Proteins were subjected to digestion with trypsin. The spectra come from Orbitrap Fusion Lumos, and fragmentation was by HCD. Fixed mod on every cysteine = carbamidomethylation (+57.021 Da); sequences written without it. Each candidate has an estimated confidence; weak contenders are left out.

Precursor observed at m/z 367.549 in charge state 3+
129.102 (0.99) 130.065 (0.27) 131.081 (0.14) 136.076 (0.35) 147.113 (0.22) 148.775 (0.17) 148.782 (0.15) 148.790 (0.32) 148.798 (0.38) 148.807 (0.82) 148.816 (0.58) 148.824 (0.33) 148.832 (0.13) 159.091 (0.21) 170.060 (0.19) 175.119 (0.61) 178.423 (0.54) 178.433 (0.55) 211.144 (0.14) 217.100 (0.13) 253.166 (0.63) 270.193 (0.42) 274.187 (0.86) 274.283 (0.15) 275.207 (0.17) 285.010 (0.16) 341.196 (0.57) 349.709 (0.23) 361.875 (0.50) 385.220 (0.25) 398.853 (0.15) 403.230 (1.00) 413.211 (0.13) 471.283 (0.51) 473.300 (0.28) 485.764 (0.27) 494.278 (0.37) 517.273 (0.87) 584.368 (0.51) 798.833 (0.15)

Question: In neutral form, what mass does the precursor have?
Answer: 1099.625 Da; that is (m/z − 1.00728) times 3.

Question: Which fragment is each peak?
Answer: 175.119 (y1); 274.187 (y2); 403.230 (y3); 517.273 (y4); 494.278 (y7(2+)); 270.193 (b2); 584.368 (b4); 349.709 (b5(2+)); 385.220 (y3-H2O); 485.764 (y7-NH3(2+)); 253.166 (b2-NH3); 341.196 (b5-NH3(2+)); 361.875 (precursor-NH3(3+)); 471.283 (internal RWK); 159.091 (imm. W)

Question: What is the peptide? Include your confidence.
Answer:
1) IRWKNEVR - 0.99

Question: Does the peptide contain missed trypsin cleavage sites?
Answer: After R2 and K4; 2 in total.

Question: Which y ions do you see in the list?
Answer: y1, y2, y3, y4 and y7.

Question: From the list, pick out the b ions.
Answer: b2, b4 and b5.